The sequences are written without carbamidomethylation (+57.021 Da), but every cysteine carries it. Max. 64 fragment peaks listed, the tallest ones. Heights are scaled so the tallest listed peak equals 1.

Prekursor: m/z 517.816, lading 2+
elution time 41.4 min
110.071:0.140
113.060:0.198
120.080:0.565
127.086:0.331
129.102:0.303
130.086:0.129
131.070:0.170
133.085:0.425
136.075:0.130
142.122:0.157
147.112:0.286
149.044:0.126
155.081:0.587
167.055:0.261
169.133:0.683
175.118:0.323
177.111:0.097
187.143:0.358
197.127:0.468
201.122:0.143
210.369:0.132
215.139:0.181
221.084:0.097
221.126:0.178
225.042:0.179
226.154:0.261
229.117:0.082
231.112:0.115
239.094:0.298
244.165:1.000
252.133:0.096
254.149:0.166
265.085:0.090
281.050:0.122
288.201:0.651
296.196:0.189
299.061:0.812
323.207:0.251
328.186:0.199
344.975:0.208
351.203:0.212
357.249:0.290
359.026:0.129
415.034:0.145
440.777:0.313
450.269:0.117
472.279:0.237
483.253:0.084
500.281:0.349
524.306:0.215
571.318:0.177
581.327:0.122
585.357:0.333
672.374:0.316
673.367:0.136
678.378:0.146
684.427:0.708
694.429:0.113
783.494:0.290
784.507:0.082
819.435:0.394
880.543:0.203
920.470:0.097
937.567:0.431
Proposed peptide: PGPVVIDLPK
Match probability: 99%
Elemental formula: C49H83N11O13
Calculated mass: 1033.6172 Da
Share of listed intensity explained: 43%
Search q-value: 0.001
Neutral mass: 1033.617 Da
Order not fixed by the main ion series: none
Peaks accounted for: 127.086 (a2); 129.102 (y1-H2O); 130.086 (y1-NH3); 147.112 (y1); 155.081 (b2); 226.154 (y2-H2O); 244.165 (y2); 252.133 (b3); 254.149 (int. GPV); 296.196 (int. PVV); 323.207 (a4); 328.186 (int. VID); 351.203 (b4); 357.249 (y3); 440.777 (y8 2+); 450.269 (b5); 472.279 (y4); 524.306 (int. PVVID); 585.357 (y5); 678.378 (b7); 684.427 (y6); 783.494 (y7); 880.543 (y8); 937.567 (y9)

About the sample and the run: Protease for the digest: trypsin. For these measurements the instrument was Q Exactive HF-X.